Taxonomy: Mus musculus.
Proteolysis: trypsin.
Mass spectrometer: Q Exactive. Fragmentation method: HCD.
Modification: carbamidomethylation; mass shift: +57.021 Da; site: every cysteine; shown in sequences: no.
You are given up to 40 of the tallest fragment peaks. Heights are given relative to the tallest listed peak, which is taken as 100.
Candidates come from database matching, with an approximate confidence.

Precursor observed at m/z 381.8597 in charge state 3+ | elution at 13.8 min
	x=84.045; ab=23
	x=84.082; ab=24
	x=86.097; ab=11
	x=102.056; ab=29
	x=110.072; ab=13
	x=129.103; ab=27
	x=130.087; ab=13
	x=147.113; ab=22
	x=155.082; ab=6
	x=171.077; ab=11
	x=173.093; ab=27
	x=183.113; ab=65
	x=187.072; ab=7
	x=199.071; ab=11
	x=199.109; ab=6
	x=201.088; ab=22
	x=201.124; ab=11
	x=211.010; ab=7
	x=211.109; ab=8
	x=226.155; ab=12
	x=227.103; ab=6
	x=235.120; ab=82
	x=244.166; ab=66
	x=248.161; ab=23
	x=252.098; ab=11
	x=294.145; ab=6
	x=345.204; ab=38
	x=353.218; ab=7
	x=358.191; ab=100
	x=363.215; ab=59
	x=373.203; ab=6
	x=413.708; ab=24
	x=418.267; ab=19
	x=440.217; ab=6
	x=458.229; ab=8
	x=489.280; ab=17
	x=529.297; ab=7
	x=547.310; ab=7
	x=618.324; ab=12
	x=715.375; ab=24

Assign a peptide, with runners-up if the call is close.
{"EVAEPEGERK": "99%"}

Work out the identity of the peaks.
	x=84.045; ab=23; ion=immonium E-H2O
	x=84.082; ab=24; ion=immonium K-NH3
	x=86.097; ab=11; ion=?
	x=102.056; ab=29; ion=a1
	x=110.072; ab=13; ion=?
	x=129.103; ab=27; ion=y1-H2O
	x=130.087; ab=13; ion=y1-NH3
	x=147.113; ab=22; ion=y1
	x=155.082; ab=6; ion=?
	x=171.077; ab=11; ion=?
	x=173.093; ab=27; ion=?
	x=183.113; ab=65; ion=?
	x=187.072; ab=7; ion=?
	x=199.071; ab=11; ion=?
	x=199.109; ab=6; ion=?
	x=201.088; ab=22; ion=?
	x=201.124; ab=11; ion=a2
	x=211.010; ab=7; ion=?
	x=211.109; ab=8; ion=b2-H2O
	x=226.155; ab=12; ion=?
	x=227.103; ab=6; ion=?
	x=235.120; ab=82; ion=?
	x=244.166; ab=66; ion=?
	x=248.161; ab=23; ion=?
	x=252.098; ab=11; ion=?
	x=294.145; ab=6; ion=?
	x=345.204; ab=38; ion=?
	x=353.218; ab=7; ion=?
	x=358.191; ab=100; ion=y6 2+
	x=363.215; ab=59; ion=?
	x=373.203; ab=6; ion=?
	x=413.708; ab=24; ion=y7-H2O 2+
	x=418.267; ab=19; ion=?
	x=440.217; ab=6; ion=?
	x=458.229; ab=8; ion=y8 2+
	x=489.280; ab=17; ion=y4
	x=529.297; ab=7; ion=?
	x=547.310; ab=7; ion=?
	x=618.324; ab=12; ion=y5
	x=715.375; ab=24; ion=y6

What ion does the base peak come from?
The ion observed at m/z 358.191 is y6 2+. It represents the last 6 residues (PEGERK), charge 2+.